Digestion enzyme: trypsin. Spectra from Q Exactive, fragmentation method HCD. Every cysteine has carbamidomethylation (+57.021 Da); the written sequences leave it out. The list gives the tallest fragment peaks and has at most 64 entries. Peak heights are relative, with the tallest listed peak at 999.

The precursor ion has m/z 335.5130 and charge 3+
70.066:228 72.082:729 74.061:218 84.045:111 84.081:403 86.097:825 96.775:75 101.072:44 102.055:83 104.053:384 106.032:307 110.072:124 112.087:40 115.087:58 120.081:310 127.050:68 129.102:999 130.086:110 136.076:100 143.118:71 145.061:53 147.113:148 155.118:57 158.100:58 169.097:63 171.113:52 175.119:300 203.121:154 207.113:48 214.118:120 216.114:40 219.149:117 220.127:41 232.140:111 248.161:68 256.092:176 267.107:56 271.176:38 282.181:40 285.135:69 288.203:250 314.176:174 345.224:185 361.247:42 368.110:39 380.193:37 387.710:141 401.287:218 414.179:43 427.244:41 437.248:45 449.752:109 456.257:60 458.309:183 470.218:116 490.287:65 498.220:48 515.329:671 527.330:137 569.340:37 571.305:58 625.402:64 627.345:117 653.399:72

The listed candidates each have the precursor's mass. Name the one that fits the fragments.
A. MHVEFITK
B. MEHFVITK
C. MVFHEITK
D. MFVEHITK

C, sequence MVFHEITK. Matched b and y ions stand at 5 for A, 5 for B, 9 for C and 7 for D.

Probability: 99%
Marked peaks:
m/z 147.113: y1
m/z 74.061: y1^2
m/z 248.161: y2
m/z 361.247: y3
m/z 490.287: y4
m/z 627.345: y5
m/z 314.176: y5^2
m/z 387.710: y6^2
m/z 437.248: y7^2
m/z 129.102: y1-18
m/z 130.086: y1-17
m/z 203.121: a2
m/z 380.193: HEI internal
m/z 414.179: FHE internal
m/z 72.082: imm V
m/z 84.045: imm E-18
m/z 84.081: imm K-17
m/z 86.097: imm L/I
m/z 102.055: imm E
m/z 104.053: imm M
m/z 110.072: imm H
m/z 120.081: imm F